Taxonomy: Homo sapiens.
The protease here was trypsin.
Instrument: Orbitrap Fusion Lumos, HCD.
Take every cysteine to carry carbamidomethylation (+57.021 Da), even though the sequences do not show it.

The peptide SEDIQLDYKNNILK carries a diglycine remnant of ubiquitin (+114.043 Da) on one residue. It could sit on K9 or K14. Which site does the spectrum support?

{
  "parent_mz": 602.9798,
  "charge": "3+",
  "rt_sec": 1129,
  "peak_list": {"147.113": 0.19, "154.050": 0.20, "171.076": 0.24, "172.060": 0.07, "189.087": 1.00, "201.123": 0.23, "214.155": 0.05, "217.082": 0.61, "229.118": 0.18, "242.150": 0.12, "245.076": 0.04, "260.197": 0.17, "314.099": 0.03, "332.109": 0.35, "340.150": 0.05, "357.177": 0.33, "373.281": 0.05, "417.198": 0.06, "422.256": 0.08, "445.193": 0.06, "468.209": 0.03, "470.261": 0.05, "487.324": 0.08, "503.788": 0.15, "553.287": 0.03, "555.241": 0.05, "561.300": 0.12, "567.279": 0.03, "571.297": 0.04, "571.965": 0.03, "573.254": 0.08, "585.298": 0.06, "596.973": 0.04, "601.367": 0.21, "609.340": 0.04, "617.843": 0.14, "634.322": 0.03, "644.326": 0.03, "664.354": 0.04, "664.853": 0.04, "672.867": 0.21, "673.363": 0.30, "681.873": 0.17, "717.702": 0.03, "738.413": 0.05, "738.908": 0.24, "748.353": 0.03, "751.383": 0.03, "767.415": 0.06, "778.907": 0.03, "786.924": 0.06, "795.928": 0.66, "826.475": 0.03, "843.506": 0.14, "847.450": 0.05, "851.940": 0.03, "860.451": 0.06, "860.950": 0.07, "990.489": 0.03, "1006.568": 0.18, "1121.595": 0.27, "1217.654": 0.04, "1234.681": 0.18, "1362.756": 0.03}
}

When tested against y_1 at 147.113, y_2 at 260.197 and y_3 at 373.281, the placement at K9 holds and the placement at K14 does not. Modification site K9, peptide SEDIQLDYK[+114.0429]NNILK.

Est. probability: 99%
Peaks accounted for: y_1 +K = 147.113 | y_2 +L = 260.197 | y_3 +I = 373.281 | y_4 +N = 487.324 | y_5 +N = 601.367 | y_6 +K[+114.0429] = 843.506 | y_6^2 = 422.256 | y_7 +Y = 1006.568 | y_7^2 = 503.788 | y_8 +D = 1121.595 | y_8^2 = 561.300 | y_9 +L = 1234.681 | y_9^2 = 617.843 | y_10^2 +Q = 681.873 | y_11^2 +I = 738.413 | y_12^2 +D = 795.928 | y_13^2 +E = 860.451 | b_2 +SE = 217.082 | b_3 +D = 332.109 | b_4 +I = 445.193 | b_5 +Q = 573.254 | y_6-NH3 = 826.475 | y_9-NH3 = 1217.654 | y_10-H2O^2 = 672.867 | y_10-NH3^2 = 673.363 | y_12-H2O^2 = 786.924 | y_13-NH3^2 = 851.940 | b_3-H2O = 314.099 | b_5-H2O = 555.241 | a_2 = 189.087 | a_4 = 417.198 | prec-H2O^3 = 596.973 | DI-CO internal = 201.123 | IQ-CO internal = 214.155 | DI internal = 229.118 | IQ internal = 242.150 | ED internal = 245.076 | DIQ internal = 357.177 | DIQL internal = 470.261 | LDYK[+114.0429] internal = 634.322 | y_13^2 M+1 = 860.950